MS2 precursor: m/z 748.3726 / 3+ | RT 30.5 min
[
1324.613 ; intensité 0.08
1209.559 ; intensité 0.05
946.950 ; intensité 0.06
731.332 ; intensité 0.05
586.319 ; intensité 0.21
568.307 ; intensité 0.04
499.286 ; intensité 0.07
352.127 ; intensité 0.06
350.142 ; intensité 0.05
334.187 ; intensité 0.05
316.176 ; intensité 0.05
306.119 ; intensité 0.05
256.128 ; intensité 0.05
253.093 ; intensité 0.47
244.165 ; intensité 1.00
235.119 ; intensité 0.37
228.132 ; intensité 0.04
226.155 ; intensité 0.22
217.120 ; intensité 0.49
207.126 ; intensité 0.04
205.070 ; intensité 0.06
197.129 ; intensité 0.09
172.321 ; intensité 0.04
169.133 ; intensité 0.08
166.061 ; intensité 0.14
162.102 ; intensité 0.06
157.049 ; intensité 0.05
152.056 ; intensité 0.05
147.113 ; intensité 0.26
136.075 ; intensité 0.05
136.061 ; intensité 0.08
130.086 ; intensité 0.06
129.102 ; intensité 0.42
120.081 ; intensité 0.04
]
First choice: VPHDASETARPINGPDSPGTPK 90%
Modifications: none | Precursor error: -0.8 ppm | Cleavages seen: 6 of 21 | Protein: Dipeptidyl-peptidase 5 (AFUA_2G09030, P0C959) | Protein positions: 263-284 | Precursor neutral mass: 2242.096 Da | Peptide ends: one end was not made by the enzyme
Labelled peaks: y1-H2O 129.102, y1-NH3 130.086, y1 147.113, a2 169.133, b2 197.129, y2-H2O 226.155, y2 244.165, internal PGT 256.128, b3-H2O 316.176, b3 334.187, y5 499.286, y6-H2O 568.307, y6 586.319, y19-NH3++ 946.950

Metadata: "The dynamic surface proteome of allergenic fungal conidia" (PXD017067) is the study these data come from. Conditions of this sample: organism: Aspergillus fumigatus; strain: CEA17; genotype: wild type. The protease here was trypsin. Fragmentation by HCD; spectra measured on Q Exactive.